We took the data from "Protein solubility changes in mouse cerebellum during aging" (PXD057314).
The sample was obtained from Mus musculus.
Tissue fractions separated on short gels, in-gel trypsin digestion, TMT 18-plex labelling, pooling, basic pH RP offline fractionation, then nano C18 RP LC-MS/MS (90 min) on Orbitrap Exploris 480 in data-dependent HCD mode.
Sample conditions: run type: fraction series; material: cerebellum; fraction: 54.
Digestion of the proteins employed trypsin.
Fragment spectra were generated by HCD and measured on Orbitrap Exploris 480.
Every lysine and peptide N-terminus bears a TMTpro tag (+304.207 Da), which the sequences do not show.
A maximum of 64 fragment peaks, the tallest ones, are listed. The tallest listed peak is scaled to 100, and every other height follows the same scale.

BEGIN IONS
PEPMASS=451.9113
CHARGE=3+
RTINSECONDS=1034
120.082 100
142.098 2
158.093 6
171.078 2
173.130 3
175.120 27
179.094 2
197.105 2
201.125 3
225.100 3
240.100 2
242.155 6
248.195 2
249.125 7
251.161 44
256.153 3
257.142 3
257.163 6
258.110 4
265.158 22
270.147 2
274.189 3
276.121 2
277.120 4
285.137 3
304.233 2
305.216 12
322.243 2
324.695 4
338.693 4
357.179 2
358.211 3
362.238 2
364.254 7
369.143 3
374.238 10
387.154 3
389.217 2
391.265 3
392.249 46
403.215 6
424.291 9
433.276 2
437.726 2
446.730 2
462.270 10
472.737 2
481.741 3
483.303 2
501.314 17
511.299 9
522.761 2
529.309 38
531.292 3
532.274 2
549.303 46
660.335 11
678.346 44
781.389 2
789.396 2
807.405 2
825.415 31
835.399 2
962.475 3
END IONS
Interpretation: SHFESSTVR - very high
Formula: C52[13C]7H93N15[15N]2O19
Mass error: +8.2 ppm
Matched intensity: 81%
Bonds covered: 7 of 8
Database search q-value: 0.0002
Precursor neutral mass: 1352.712 Da
Fragment assignments: 175.120 y1, 274.189 y2, 462.270 y4, 549.303 y5, 678.346 y6, 825.415 y7, 962.475 y8, 481.741 y8^2, 392.249 b1, 529.309 b2, 265.158 b2^2, 338.693 b3^2, 403.215 b4^2, 446.730 b5^2, 158.093 y1-17, 257.163 y2-17, 358.211 y3-17, 531.292 y5-18, 532.274 y5-17, 660.335 y6-18, 807.405 y7-18, 472.737 y8-18^2, 511.299 b2-18, 256.153 b2-18^2, 437.726 b5-18^2, 364.254 a1, 501.314 a2, 173.130 internal-TV-28, 201.125 internal-TV, 249.125 internal-FE-28, 257.142 internal-HF-28, 258.110 internal-SST-18, 276.121 internal-SST, 277.120 internal-FE, 285.137 internal-HF, 120.082 imm(F), 305.216 cleaved tag